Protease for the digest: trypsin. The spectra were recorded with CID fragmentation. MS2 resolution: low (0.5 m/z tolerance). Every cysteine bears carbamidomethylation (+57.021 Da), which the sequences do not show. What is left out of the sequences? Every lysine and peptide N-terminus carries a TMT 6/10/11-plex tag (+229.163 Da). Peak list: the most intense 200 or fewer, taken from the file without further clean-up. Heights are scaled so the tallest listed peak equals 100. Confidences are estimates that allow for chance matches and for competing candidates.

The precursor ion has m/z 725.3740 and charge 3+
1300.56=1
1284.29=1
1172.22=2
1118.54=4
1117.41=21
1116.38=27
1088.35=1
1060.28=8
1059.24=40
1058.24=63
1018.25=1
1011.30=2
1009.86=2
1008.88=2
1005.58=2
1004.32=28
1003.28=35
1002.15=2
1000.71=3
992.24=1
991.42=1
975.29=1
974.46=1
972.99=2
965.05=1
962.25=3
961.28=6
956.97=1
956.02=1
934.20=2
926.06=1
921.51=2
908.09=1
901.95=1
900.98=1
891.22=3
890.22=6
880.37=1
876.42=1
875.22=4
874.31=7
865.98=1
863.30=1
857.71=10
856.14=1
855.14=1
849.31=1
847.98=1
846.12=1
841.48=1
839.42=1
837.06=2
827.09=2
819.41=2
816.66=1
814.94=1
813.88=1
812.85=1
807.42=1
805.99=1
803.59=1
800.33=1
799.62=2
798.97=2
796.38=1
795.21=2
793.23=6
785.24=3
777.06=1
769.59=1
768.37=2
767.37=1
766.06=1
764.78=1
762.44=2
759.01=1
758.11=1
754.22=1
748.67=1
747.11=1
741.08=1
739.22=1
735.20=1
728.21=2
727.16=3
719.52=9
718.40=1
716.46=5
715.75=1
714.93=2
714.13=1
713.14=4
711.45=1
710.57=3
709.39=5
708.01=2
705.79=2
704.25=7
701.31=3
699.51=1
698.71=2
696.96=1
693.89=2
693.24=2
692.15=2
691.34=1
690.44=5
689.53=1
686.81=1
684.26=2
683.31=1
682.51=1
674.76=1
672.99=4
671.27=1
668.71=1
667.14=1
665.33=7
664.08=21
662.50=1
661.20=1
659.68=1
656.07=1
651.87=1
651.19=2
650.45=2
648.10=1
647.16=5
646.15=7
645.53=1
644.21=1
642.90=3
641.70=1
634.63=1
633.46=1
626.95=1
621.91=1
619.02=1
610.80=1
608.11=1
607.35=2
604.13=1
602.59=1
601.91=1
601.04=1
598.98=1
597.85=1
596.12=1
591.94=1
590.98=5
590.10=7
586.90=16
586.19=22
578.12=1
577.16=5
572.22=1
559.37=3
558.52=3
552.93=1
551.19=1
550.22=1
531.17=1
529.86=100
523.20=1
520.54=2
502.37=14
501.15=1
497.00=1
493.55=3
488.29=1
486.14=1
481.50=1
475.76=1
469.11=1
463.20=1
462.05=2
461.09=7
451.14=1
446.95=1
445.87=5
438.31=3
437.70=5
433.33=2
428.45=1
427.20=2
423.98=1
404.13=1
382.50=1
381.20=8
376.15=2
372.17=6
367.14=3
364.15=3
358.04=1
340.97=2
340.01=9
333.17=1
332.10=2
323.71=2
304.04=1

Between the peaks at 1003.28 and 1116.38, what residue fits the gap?
A difference of 113.10 is observed; it matches leucine or isoleucine (L/I), residue mass 113.08.

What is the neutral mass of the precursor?
The neutral mass is 2173.100 Da, from (m/z − 1.00728) × 3.

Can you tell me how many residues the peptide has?
Length: 18 residues.

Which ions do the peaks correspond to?
461.09 y(5), 590.10 y(6) +E, 890.22 y(8) +YH, 961.28 y(9) +A, 1058.24 y(10) +P, 529.86 y(10)^2+, 586.19 y(11)^2+ +I, 577.16 b(3) +FAE, 664.08 b(4) +S, 381.20 b(5)^2+ +P, 874.31 b(6) +L, 1003.28 b(7) +E, 502.37 b(7)^2+, 1116.38 b(8) +I, 857.71 b(13)^2+, 646.15 b(4)-H2O, 719.52 precursor-H2O^3+, 462.05 y(5) 13C, 578.12 b(3) 13C, 875.22 b(6) 13C, 891.22 y(8) 13C, 962.25 y(9) 13C, 1004.32 b(7) 13C, 1059.24 y(10) 13C, 1117.41 b(8) 13C

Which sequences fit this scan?
FAESPLEIPAYHEGASAR - 0.99

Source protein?
Double zinc ribbon and ankyrin repeat-containing protein 1 (Dzank1, Q8C008), residues 176 to 193.

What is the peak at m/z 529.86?
It is y(10)^2+ at m/z 529.86: the last 10 residues (PAYHEGASAR), charge 2+.

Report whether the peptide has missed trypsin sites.
There are none.